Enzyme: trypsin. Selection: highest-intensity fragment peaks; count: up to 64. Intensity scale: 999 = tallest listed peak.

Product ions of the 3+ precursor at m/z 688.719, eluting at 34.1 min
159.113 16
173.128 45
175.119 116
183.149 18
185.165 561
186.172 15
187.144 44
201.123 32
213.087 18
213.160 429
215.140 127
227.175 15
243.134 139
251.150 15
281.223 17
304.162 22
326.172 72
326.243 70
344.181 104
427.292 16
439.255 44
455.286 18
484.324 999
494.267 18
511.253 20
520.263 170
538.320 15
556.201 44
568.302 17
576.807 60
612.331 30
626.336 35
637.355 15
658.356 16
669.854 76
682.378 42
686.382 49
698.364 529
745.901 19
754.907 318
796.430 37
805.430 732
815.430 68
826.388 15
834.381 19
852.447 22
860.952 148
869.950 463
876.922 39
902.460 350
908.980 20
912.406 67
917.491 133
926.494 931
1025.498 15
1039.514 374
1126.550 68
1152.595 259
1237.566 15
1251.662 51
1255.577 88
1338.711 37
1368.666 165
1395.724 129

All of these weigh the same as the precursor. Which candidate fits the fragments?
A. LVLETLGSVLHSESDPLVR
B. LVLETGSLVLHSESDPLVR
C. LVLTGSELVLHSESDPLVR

A, which is LVLETLGSVLHSESDPLVR. Matched b and y ions: 22 for A, 18 for B and 16 for C.

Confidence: 99%
Peak labels: {"175.119": "y1", "185.165": "a2", "187.144": "TL-CO internal", "213.087": "DP internal", "213.160": "b2", "215.140": "TL internal", "243.134": "LE internal", "251.150": "LH internal", "326.172": "DPL internal", "326.243": "b3", "344.181": "LET internal", "427.292": "a4", "455.286": "b4", "484.324": "y4", "511.253": "y9-H2O(2+)", "520.263": "y9(2+)", "538.320": "b5-H2O", "576.807": "y10(2+)", "626.336": "y11(2+)", "669.854": "y12(2+)", "686.382": "y6", "698.364": "y13(2+)", "745.901": "y14-H2O(2+)", "754.907": "y14(2+)", "796.430": "y15-H2O(2+)", "805.430": "y15(2+)", "815.430": "y7", "860.952": "y16-H2O(2+)", "869.950": "y16(2+)", "902.460": "y8", "917.491": "y17-H2O(2+)", "926.494": "y17(2+)", "1039.514": "y9", "1152.595": "y10", "1251.662": "y11", "1338.711": "y12", "1395.724": "y13"}